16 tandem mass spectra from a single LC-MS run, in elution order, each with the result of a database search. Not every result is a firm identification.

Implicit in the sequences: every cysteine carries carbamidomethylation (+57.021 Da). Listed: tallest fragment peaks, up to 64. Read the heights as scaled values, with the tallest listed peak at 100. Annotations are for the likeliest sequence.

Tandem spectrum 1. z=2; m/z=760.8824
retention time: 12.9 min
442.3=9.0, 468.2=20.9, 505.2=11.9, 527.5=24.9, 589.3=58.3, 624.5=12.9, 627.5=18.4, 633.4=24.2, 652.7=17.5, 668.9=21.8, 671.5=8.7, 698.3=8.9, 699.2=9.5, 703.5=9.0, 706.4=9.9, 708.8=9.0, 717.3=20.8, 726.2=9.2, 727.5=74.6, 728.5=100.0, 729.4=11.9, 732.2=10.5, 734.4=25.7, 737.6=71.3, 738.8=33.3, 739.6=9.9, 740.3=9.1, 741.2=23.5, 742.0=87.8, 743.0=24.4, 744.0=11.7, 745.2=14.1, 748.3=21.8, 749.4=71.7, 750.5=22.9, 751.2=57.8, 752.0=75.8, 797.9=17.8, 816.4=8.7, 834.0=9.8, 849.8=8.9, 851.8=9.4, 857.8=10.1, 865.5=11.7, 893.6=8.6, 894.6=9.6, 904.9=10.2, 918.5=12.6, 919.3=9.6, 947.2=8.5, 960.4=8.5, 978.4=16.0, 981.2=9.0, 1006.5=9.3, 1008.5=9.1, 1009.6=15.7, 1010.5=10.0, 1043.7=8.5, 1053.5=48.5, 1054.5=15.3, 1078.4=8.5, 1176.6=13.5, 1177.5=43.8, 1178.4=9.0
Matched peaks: none
Assignment: none found
Measured neutral mass: 1519.750 Da

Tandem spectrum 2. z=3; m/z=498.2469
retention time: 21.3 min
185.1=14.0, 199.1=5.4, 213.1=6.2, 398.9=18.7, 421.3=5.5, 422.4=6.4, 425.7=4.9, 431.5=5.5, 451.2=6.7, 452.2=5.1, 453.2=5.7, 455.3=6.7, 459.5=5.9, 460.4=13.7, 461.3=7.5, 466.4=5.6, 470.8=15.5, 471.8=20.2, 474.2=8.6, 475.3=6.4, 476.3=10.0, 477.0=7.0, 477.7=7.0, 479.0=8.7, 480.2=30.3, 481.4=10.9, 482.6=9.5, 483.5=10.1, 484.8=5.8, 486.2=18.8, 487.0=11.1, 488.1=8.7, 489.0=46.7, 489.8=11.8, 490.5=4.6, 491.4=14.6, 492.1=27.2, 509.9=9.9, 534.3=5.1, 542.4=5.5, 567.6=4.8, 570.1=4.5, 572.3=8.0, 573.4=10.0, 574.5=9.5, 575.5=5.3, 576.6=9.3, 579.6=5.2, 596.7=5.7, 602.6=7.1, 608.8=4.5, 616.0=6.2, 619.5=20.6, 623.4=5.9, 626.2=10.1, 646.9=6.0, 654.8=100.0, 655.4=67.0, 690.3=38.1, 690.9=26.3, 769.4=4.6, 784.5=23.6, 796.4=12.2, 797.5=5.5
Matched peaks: none
Assignment: no peptide assigned
Measured neutral mass: 1491.719 Da

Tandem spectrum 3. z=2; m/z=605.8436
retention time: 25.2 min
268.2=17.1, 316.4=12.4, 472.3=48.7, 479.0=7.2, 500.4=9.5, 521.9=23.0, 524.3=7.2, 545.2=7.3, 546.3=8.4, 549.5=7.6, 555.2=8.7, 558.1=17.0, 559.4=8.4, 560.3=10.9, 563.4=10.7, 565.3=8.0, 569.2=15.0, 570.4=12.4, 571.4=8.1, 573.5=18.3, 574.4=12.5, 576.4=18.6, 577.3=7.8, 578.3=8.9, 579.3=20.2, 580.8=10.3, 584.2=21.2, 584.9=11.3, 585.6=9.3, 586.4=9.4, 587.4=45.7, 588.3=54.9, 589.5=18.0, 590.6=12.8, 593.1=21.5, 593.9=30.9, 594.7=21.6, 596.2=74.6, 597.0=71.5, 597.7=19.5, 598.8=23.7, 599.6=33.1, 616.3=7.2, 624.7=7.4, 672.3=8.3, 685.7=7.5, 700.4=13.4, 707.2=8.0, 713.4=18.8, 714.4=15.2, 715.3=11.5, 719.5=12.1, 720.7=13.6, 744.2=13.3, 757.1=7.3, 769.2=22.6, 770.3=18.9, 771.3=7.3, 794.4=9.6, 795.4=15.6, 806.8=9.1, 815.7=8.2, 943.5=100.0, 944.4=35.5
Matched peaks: none
Assignment: no peptide assigned
Measured neutral mass: 1209.673 Da

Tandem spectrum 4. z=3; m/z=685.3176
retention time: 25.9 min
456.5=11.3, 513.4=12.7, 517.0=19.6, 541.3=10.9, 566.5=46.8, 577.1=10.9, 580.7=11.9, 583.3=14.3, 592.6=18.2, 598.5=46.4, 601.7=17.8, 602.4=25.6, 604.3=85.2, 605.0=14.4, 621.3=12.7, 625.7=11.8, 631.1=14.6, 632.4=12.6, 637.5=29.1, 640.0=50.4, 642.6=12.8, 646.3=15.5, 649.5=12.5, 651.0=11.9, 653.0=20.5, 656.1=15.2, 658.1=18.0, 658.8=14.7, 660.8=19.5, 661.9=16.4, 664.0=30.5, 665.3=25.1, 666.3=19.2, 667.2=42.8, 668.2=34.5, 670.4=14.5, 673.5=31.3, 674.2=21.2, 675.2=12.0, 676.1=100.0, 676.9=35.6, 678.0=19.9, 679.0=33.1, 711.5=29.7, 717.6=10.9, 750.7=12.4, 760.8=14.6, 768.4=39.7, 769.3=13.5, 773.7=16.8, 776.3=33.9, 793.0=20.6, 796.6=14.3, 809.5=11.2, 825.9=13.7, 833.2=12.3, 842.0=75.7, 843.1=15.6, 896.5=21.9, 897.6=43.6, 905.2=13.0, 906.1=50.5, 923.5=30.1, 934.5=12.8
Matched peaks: {"646.3": "y6", "660.8": "y11^2", "711.5": "y12^2", "768.4": "y13^2", "842.0": "y14^2", "906.1": "y15^2", "905.2": "b16^2"}
Assignment: SGVQM[Oxidation]NTNFFHETGLEAR (0.80)
Measured neutral mass: 2052.931 Da

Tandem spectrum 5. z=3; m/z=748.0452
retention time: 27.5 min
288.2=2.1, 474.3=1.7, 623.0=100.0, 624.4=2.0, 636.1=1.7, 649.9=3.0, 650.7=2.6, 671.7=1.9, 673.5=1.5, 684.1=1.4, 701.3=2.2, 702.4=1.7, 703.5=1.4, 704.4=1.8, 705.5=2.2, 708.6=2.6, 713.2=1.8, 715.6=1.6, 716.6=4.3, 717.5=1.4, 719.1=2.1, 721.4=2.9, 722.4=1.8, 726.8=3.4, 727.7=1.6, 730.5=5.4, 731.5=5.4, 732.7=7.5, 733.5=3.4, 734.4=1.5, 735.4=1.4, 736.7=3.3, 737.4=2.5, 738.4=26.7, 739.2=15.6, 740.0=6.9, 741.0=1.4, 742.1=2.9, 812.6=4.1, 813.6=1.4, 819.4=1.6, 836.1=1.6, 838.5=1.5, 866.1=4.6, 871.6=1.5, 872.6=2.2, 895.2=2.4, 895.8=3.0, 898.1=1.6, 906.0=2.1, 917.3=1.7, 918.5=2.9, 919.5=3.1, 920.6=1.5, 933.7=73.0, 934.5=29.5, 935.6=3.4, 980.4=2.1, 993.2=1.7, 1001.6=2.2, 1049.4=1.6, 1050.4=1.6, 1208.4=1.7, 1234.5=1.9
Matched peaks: none
Assignment: no peptide assigned
Measured neutral mass: 2241.114 Da

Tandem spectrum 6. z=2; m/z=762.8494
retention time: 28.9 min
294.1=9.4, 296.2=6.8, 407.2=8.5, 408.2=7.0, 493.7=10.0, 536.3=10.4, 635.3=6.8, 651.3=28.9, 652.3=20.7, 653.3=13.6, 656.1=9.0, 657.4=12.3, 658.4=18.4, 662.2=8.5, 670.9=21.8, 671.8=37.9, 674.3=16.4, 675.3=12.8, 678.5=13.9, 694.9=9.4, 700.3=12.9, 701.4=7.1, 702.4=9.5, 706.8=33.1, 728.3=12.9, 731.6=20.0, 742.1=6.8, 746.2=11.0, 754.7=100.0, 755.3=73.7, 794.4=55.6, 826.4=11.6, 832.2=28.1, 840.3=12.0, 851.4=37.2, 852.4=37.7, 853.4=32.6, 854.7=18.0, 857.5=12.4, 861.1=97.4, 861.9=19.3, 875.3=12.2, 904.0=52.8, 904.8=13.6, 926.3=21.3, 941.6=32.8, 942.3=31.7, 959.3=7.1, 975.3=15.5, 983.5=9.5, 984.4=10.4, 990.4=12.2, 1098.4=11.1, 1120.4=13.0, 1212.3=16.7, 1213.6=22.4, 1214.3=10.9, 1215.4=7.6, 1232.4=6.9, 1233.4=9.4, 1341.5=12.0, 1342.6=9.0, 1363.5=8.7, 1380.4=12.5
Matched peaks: {"294.1": "y2", "407.2": "y3", "536.3": "y4", "651.3": "y5", "851.4": "y7", "670.9": "y11^2", "674.3": "b6", "296.2": "b3-H2O", "656.1": "b6-H2O", "1213.6": "b11-H2O", "754.7": "precursor-NH3^2"}
Assignment: ALEDNMSLDEIM[Oxidation]K (0.99)
Mass error: -0.3 ppm | Backbone bonds with an ion: 6 of 12 | Measured neutral mass: 1523.684 Da | Order taken from the database: A1-L2, E3-M6, S7-L8, M12-K13

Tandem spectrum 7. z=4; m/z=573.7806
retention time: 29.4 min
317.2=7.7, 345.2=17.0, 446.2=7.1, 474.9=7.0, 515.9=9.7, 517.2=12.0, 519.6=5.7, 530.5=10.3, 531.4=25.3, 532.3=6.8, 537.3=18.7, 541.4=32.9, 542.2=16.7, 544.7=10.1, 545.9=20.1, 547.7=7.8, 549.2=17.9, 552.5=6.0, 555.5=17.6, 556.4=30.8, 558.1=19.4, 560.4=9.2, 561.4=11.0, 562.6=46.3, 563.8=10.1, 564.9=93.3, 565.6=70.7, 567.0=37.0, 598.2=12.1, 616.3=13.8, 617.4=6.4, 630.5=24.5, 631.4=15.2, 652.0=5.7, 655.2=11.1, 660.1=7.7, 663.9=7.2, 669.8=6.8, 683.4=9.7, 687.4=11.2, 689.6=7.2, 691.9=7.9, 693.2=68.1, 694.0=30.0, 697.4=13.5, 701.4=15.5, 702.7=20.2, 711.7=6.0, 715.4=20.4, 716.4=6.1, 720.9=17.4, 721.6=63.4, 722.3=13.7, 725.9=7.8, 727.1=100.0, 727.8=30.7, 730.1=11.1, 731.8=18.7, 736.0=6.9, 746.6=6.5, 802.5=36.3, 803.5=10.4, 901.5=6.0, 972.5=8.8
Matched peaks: none
Assignment: none found
Measured neutral mass: 2291.093 Da

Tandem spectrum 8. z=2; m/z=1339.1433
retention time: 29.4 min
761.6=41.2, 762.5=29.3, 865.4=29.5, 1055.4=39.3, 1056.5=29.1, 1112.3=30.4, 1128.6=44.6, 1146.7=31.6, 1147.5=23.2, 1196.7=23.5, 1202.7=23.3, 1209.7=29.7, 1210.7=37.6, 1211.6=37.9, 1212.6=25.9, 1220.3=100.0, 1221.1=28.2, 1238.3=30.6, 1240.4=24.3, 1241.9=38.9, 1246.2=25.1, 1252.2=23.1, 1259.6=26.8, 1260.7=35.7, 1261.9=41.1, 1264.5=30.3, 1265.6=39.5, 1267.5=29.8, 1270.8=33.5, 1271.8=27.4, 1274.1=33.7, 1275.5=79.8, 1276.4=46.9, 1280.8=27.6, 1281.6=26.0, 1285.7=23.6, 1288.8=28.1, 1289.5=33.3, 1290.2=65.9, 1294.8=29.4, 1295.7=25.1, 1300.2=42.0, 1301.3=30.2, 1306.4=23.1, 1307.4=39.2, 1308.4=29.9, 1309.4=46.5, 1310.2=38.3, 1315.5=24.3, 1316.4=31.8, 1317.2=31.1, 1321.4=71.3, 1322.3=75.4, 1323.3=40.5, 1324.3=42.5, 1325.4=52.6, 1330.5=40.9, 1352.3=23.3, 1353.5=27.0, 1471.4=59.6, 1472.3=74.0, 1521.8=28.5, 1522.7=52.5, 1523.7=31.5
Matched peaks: none
Assignment: unidentified
Measured neutral mass: 2676.272 Da

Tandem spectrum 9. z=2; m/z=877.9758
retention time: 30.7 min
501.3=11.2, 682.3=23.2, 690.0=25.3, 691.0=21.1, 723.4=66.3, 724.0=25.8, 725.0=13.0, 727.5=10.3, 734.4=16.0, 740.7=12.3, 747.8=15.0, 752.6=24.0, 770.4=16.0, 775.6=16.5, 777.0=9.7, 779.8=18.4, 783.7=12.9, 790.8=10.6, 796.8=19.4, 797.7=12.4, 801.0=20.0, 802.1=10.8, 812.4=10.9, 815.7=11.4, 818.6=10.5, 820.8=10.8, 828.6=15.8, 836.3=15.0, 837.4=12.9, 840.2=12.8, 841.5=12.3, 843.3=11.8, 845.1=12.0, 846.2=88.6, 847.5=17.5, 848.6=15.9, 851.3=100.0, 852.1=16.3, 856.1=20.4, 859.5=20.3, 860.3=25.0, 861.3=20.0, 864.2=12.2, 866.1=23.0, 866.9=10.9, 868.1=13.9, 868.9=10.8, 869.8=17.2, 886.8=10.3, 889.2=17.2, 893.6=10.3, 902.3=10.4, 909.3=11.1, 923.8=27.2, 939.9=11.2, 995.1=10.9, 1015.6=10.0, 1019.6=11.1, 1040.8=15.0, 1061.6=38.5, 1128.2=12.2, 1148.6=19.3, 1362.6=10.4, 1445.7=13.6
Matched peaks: {"1061.6": "y10", "1148.6": "y11", "1445.7": "y14", "723.4": "y14^2", "828.6": "y16^2"}
Assignment: VPLPSLSPTM[Oxidation]QAGTIAR (0.55)
Measured neutral mass: 1753.937 Da

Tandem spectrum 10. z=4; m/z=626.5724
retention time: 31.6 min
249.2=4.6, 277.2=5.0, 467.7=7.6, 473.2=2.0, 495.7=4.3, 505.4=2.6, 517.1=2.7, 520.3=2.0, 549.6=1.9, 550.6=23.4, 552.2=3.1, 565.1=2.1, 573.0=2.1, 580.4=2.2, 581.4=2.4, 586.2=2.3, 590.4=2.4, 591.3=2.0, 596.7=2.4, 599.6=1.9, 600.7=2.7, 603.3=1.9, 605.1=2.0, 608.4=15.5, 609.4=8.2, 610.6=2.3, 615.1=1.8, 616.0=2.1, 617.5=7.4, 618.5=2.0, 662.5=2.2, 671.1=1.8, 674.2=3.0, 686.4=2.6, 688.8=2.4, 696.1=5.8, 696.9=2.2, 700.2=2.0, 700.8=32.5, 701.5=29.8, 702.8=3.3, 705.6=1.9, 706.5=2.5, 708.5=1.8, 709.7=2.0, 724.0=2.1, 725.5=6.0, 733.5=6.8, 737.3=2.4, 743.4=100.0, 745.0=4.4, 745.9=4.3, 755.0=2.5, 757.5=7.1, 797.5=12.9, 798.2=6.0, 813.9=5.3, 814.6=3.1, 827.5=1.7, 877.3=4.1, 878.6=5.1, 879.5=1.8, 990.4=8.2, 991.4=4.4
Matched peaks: {"757.5": "y13^2", "813.9": "y14^2", "878.6": "y15^2", "743.4": "y20^3", "797.5": "y21^3", "277.2": "b2", "520.3": "b5", "877.3": "b8", "990.4": "b9", "249.2": "a2", "700.8": "y12^2 or b13^2", "991.4": "b9 13C"}
Assignment: IYGADDIELLPEAQHKAEVYTK (0.90)
Mass error: -1.5 ppm | Backbone bonds with an ion: 6 of 21 | Measured neutral mass: 2502.260 Da | Order taken from the database: G3-D5, D6-I7, L10-K22

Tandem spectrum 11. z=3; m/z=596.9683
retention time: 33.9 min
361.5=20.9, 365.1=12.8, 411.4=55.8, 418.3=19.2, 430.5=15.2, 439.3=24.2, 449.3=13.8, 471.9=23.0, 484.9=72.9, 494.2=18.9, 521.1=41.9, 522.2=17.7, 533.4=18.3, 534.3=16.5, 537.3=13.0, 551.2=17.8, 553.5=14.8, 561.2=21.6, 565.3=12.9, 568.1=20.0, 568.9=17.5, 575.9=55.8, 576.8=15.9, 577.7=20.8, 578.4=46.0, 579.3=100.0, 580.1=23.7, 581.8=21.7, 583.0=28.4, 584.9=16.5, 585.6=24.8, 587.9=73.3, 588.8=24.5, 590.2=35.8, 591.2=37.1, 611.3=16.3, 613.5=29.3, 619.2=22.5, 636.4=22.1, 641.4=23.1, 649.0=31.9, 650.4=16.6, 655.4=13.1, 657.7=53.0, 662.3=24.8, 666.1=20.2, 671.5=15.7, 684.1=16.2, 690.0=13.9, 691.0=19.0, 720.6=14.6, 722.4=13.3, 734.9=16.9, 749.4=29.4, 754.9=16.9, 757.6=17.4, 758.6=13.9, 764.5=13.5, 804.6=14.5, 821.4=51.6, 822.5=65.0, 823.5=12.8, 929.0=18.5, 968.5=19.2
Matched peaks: {"611.3": "y4", "821.4": "y6", "411.4": "y6^2", "449.3": "b9^2", "968.5": "b10", "484.9": "b10^2", "533.4": "b11^2", "590.2": "b12^2", "671.5": "b13^2", "591.2": "precursor-H2O^3"}
Assignment: AHGSSILACAPLYSWR (0.30)
Measured neutral mass: 1787.883 Da

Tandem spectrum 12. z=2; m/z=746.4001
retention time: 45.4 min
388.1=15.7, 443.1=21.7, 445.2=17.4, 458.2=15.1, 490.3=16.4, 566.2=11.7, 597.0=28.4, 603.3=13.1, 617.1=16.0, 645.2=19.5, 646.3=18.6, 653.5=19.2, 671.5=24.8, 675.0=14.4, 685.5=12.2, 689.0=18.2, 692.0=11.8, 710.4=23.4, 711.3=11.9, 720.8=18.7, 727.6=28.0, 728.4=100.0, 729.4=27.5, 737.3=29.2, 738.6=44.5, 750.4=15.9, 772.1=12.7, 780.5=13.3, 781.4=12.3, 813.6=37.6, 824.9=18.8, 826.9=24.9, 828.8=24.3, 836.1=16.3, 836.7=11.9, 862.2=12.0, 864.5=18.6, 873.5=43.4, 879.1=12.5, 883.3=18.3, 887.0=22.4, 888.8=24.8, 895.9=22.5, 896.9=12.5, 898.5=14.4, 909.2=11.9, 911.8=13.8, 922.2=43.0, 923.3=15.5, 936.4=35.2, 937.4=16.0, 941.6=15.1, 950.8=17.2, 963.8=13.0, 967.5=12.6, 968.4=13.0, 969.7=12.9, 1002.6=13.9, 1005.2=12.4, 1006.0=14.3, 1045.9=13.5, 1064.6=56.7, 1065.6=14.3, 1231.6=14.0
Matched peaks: {"490.3": "y4", "603.3": "y5", "750.4": "y6", "936.4": "y7", "1064.6": "y8", "597.0": "y9^2", "653.5": "y10^2", "689.0": "y11^2", "1002.6": "b8", "737.3": "precursor-H2O^2", "937.4": "y7 13C", "1065.6": "y8 13C"}
Assignment: DAIKQWFLDLSR (0.95)
Mass error: -1.7 ppm | Backbone bonds with an ion: 8 of 11 | Measured neutral mass: 1490.786 Da | Order taken from the database: D9-R12

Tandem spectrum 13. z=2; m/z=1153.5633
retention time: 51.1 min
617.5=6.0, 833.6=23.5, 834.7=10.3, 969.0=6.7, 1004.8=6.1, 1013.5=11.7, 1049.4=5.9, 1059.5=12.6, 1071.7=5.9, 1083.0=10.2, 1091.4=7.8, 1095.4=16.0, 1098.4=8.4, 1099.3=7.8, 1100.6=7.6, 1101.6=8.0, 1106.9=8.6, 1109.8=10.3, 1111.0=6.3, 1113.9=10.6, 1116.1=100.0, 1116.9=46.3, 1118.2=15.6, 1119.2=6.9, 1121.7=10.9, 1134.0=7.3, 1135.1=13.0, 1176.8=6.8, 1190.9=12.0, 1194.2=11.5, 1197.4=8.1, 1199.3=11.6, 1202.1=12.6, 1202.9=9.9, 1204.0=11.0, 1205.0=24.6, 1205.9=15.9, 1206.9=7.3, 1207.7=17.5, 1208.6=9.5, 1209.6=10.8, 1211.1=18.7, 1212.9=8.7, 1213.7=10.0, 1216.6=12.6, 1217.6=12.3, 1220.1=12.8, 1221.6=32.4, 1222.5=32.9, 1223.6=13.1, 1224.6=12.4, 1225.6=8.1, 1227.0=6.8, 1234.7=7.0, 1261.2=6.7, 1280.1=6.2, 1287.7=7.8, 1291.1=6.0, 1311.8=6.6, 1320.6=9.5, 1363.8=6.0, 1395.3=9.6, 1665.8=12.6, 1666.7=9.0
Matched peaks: none
Assignment: unassigned
Measured neutral mass: 2305.112 Da

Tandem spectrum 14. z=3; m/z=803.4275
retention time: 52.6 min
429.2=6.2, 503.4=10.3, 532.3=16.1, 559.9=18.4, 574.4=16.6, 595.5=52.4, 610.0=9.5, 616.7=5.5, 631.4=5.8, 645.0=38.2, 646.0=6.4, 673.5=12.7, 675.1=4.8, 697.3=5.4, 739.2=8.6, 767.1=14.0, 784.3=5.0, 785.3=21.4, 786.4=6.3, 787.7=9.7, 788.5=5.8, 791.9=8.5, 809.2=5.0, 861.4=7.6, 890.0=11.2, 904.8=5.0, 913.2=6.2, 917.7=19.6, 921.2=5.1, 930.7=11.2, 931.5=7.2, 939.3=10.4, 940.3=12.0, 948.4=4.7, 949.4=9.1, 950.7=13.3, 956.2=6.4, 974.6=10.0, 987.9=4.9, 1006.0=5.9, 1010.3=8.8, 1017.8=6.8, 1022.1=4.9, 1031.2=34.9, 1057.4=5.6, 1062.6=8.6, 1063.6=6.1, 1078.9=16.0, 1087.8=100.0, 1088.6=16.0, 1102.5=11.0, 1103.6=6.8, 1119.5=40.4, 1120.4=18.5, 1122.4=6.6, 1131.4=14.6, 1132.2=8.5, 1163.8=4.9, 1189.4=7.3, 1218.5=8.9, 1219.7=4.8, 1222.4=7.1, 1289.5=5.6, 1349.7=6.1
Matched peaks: {"574.4": "y5", "948.4": "y8", "1062.6": "y9", "1119.5": "y10", "1218.5": "y11", "610.0": "y11^2", "503.4": "b9^2", "559.9": "b10^2", "1189.4": "b11", "595.5": "b11^2", "645.0": "b12^2", "673.5": "b13^2", "917.7": "b17^2", "974.6": "b18^2", "1031.2": "b19^2", "1087.8": "b20^2", "1131.4": "b21^2", "1102.5": "y10-NH3", "1063.6": "y9 13C", "1103.6": "y10-NH3 13C", "1120.4": "y10 13C"}
Assignment: HLDSDLNPLLAVGNCTLNLLSK as its M+1 isotope (0.90)
Backbone bonds with an ion: 11 of 21 | Measured neutral mass: 2407.261 Da (M+1 peak) | Order taken from the database: H1-L9, C15-L17

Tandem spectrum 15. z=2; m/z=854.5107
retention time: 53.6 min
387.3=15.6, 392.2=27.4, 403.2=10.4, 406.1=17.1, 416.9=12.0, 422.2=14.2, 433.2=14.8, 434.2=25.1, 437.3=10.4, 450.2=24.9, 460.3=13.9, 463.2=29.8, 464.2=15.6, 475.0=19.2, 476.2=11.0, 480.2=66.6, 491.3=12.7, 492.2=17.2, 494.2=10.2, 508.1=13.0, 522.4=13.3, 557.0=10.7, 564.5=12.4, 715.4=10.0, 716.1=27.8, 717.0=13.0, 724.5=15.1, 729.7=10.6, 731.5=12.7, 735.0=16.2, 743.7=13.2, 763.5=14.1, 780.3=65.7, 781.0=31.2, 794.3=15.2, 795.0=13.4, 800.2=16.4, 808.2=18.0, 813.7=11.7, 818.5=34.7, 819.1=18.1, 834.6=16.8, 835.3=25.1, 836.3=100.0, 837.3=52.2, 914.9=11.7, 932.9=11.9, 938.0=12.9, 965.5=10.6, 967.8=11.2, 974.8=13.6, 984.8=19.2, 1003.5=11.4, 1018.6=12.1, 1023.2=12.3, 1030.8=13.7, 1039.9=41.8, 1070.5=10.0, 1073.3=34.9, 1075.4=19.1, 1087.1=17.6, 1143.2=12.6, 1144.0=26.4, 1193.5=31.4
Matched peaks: none
Assignment: unidentified
Measured neutral mass: 1707.007 Da

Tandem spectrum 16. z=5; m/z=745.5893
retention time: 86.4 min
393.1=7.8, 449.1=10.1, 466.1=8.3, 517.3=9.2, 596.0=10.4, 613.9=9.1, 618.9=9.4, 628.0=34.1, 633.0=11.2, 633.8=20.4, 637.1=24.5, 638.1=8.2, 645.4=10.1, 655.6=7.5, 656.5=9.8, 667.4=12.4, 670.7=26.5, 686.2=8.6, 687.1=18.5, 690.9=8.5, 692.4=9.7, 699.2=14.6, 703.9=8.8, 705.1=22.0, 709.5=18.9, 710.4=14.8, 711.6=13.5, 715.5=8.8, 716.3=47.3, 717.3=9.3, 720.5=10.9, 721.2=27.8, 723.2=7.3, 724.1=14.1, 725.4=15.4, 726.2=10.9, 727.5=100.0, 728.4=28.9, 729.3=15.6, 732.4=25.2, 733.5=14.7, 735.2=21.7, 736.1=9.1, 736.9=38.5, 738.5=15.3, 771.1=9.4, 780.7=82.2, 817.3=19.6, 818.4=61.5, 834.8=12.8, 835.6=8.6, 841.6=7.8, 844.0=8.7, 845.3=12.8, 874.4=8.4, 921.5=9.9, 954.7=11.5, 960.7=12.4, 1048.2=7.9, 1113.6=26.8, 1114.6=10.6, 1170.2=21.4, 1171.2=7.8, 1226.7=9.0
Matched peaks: {"517.3": "y5", "645.4": "y6", "732.4": "y7", "845.3": "y8", "637.1": "y12^2", "727.5": "y21^3", "1113.6": "b22^2", "1170.2": "b23^2", "780.7": "b23^3", "1226.7": "b24^2", "818.4": "b24^3", "1048.2": "b21-H2O^2", "733.5": "y7 13C"}
Assignment: VISHAISEHVEDAGVHSGDATLILPTQTISQGAIEK (0.90)
Mass error: -0.4 ppm | Backbone bonds with an ion: 8 of 35 | Measured neutral mass: 3722.910 Da | Order taken from the database: V1-V15, H16-L22, P25-T28, G32-K36

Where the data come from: Sample from Equus caballus. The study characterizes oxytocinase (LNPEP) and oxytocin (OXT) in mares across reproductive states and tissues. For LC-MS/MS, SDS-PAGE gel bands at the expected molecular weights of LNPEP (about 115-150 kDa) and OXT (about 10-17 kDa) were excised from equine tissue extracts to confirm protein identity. Enzyme: trypsin. Instrument | Orbitrap Fusion. Fragment m/z values are accurate only to about 0.5.